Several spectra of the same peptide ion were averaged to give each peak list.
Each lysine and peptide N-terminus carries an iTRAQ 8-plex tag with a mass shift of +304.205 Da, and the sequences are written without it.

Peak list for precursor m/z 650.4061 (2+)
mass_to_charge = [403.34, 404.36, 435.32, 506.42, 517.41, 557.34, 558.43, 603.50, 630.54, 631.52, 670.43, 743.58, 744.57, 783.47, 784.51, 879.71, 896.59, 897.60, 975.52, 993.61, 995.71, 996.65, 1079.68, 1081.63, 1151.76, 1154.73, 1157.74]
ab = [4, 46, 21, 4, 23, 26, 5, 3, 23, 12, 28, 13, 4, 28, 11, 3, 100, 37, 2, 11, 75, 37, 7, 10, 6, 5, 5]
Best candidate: VLILGGGPNR [90%]
Mods: only the fixed ones
Molecular formula: C51[13C]7H102N17[15N]O15
Monoisotopic mass: 1298.7977 Da
Cleavages seen: 4 of 9
Source protein: Carbamoyl phosphate synthase arginine-specific large chain, chloroplastic (CARB, Q42601)
Protein positions: 652-661
Organism: Arabidopsis thaliana
Annotation:
  896.59 y9
  404.36 b1
  897.60 y9+i
  783.47 y8
  670.43 y7
  557.34 y6
  630.54 b3
  517.41 b2
  743.58 b4
  631.52 b3+i
  993.61 b8-H2O
  784.51 y8+i
  558.43 y6+i
  744.57 b4+i

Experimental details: Source species: Arabidopsis thaliana. Which fragmentation method? CID. MS2 resolution: low (0.5 m/z tolerance).